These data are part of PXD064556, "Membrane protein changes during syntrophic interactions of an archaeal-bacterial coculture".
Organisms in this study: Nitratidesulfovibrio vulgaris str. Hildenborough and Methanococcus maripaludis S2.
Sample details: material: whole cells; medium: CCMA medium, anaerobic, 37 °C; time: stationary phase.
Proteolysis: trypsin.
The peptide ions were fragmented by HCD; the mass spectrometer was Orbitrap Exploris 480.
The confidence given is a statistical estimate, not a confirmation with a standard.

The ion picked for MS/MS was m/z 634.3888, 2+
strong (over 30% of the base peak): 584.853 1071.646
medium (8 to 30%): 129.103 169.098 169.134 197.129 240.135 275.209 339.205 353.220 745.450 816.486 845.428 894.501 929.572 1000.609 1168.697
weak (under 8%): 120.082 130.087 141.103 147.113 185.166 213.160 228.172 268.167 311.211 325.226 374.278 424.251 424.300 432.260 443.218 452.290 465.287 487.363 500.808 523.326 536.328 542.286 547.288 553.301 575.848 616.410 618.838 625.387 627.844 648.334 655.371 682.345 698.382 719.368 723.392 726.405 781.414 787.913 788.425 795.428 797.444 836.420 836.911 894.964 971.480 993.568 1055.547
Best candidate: VPAALAEELVKK 99%
Mods: none
Elemental formula: C58H102N14O17
Calculated mass: 1266.7547 Da
Precursor mass error: +6.5 ppm
Explained intensity: 81%
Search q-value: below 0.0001
Source protein: Elongation factor G (fusA, Q72CI3)
Protein positions: 678-689
Species: Nitratidesulfovibrio vulgaris
Measured neutral mass: 1266.763 Da
Order taken from the database: none
Peak labels: y(1)-H2O at 129.103, y(1)-NH3 at 130.087, internal-PA-CO at 141.103, y(1) at 147.113, internal-PA at 169.098, a(2) at 169.134, b(2) at 197.129, internal-VK at 228.172, internal-PAA at 240.135, b(3) at 268.167, y(2) at 275.209, a(4) at 311.211, b(4) at 339.205, internal-PAAL at 353.220, y(3) at 374.278, internal-LAEE at 443.218, b(5) at 452.290, y(8)²⁺ at 465.287, y(4) at 487.363, y(9)²⁺ at 500.808, b(6) at 523.326, y(10)²⁺ at 536.328, internal-PAALAE at 553.301, y(11)-H2O²⁺ at 575.848, y(11)²⁺ at 584.853, y(5) at 616.410, precursor-H2O²⁺ at 625.387, y(6) at 745.450, b(8) at 781.414, y(7) at 816.486, b(9) at 894.501, y(8) at 929.572, b(10) at 993.568, y(9) at 1000.609, y(10) at 1071.646, y(11) at 1168.697
Likely interfering peptide: LVDEARELEKATDAVSR, charge 3, m/z 634.67; its peaks: b(2) at 213.160, y(4) at 432.260, y(5) at 547.288, y(6) at 648.334, y(7) at 719.368, b(9) at 1055.547